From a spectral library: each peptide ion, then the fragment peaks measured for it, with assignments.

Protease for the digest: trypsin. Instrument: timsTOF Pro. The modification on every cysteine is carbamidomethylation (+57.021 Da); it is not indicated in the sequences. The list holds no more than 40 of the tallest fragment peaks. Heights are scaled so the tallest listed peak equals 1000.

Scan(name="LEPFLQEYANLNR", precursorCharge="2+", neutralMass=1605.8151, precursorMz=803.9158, mass=np.array([243.135, 245.126, 261.157, 375.239, 436.236, 486.270, 487.250, 516.288, 559.273, 587.324, 600.338, 615.314, 634.324, 673.839, 706.437, 728.405, 747.869, 750.388, 765.360, 778.386, 785.346, 857.438, 861.414, 879.431, 894.416, 911.444, 990.467, 1007.488, 1010.512, 1103.556, 1120.571, 1125.579, 1135.577, 1267.641, 1346.667, 1364.692, 1588.788, 1591.686, 1606.814, 1609.831]), RelativeIntensity=np.array([19, 24, 25, 21, 21, 49, 21, 45, 31, 87, 31, 62, 23, 66, 37, 34, 20, 243, 20, 33, 19, 21, 56, 247, 17, 33, 31, 269, 24, 42, 199, 33, 17, 36, 136, 1000, 36, 30, 25, 96]), annotation=["b2", "internal PF", "internal FL", "", "", "internal PFLQ", "b4", "y4", "", "y5", "b5", "internal PFLQE", "y10^2", "y11-H2O^2", "", "", "", "y6", "", "", "", "b7", "y7-H2O", "y7", "", "", "y8-NH3", "y8", "", "y9-NH3", "y9", "", "", "y10", "", "y11", "", "", "p", ""])
Match confidence: 0.99

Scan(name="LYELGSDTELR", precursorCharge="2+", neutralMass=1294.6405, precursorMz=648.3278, mass=np.array([249.158, 265.117, 271.175, 277.152, 288.201, 288.213, 293.111, 293.124, 378.198, 380.184, 388.185, 406.196, 417.243, 464.228, 472.173, 474.264, 490.177, 500.276, 500.729, 518.291, 568.234, 585.248, 603.258, 616.294, 633.318, 633.344, 720.350, 733.347, 759.352, 777.372, 778.401, 846.432, 872.446, 873.428, 890.455, 892.474, 974.466, 1001.488, 1019.498, 1182.562]), RelativeIntensity=np.array([119, 19, 13, 126, 47, 12, 24, 14, 24, 12, 21, 123, 18, 12, 23, 13, 21, 16, 20, 233, 12, 20, 17, 27, 112, 17, 212, 13, 70, 1000, 16, 14, 33, 28, 677, 16, 15, 95, 691, 48]), annotation=["a2", "internal YE-CO", "y2-NH3", "b2", "y2", "", "internal YE", "", "a3", "y7-H2O^2", "b3-H2O", "b3", "y3", "", "", "", "", "y4-H2O", "", "y4", "", "", "", "y5-NH3", "y5", "", "y6", "", "", "y7", "", "", "y8-H2O", "y8-NH3", "y8", "", "", "y9-H2O", "y9", "y10"])
Match confidence: 0.99

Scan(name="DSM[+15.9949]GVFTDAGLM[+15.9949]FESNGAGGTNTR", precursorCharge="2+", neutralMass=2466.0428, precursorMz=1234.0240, mass=np.array([407.120, 478.190, 506.187, 506.202, 548.277, 605.297, 635.253, 653.255, 676.337, 733.361, 755.315, 847.394, 934.443, 940.364, 981.938, 1014.464, 1030.967, 1110.480, 1113.481, 1191.441, 1210.535, 1225.578, 1357.596, 2403.038, 2433.002, 2450.052, 2450.110, 2466.144, 2467.047, 2470.048, 2662.167]), RelativeIntensity=np.array([23, 14, 21, 14, 14, 43, 16, 27, 22, 49, 14, 11, 13, 32, 11, 11, 10, 16, 14, 10, 11, 23, 11, 47, 28, 64, 32, 86, 1000, 171, 34]), annotation=["b4", "", "b5", "", "y5", "y6", "b6-H2O", "b6", "y7", "y8", "", "y9", "y10", "b9", "", "", "y20^2", "b11", "", "", "y12", "", "y13", "", "", "", "", "", "p", "", ""])
Match confidence: 0.99

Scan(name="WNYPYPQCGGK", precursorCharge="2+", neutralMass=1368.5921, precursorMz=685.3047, mass=np.array([261.121, 261.131, 267.073, 284.104, 301.127, 386.151, 402.144, 419.168, 421.181, 446.177, 447.166, 464.196, 472.204, 518.200, 532.227, 549.239, 618.267, 628.273, 644.645, 646.296, 646.326, 654.308, 773.354, 809.360, 838.399, 888.392, 906.411, 907.450, 929.382, 1069.481, 1070.482, 1166.491, 1221.512, 1254.544, 1352.574, 1352.677, 1369.512, 1369.576, 1370.666, 1370.737]), RelativeIntensity=np.array([23, 20, 20, 150, 146, 57, 73, 131, 89, 21, 49, 25, 22, 23, 52, 70, 22, 48, 20, 1000, 26, 21, 31, 160, 26, 41, 779, 39, 36, 110, 150, 23, 62, 42, 36, 85, 42, 39, 53, 51]), annotation=["internal YP", "", "", "b2-NH3", "b2", "internal PQC", "", "", "y4", "b3-H2O", "b3-NH3", "b3", "", "", "y5-NH3", "y5", "", "", "", "y6", "", "", "", "y7", "", "", "y8", "", "", "y9", "", "b9", "", "", "", "", "", "", "", ""])
Match confidence: 0.99

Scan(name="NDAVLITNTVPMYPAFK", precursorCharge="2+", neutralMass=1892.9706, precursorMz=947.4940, mass=np.array([230.071, 294.180, 301.113, 370.177, 372.185, 398.314, 400.182, 410.233, 415.204, 462.267, 468.246, 513.267, 598.350, 625.343, 697.404, 727.401, 776.319, 784.391, 808.348, 841.437, 853.426, 910.469, 924.467, 941.172, 942.486, 949.469, 952.499, 1023.538, 1042.565, 1054.549, 1167.593, 1168.588, 1252.605, 1268.630, 1269.639, 1380.694, 1383.710, 1876.967, 1892.835, 2842.411]), RelativeIntensity=np.array([57, 55, 291, 49, 50, 45, 447, 57, 57, 328, 65, 607, 75, 572, 59, 74, 44, 52, 51, 109, 1000, 98, 97, 57, 154, 133, 155, 222, 55, 80, 88, 130, 55, 160, 245, 128, 61, 364, 165, 190]), annotation=["", "y2", "b3", "", "a4", "", "b4", "", "", "y4", "y8-NH3^2", "b5", "", "y5", "", "b7", "", "", "", "b8", "y7", "", "b9-H2O", "", "b9", "", "y8", "b10-H2O", "", "", "y10", "", "b12-NH3", "y11", "b12", "", "", "", "", ""])
Match confidence: 0.99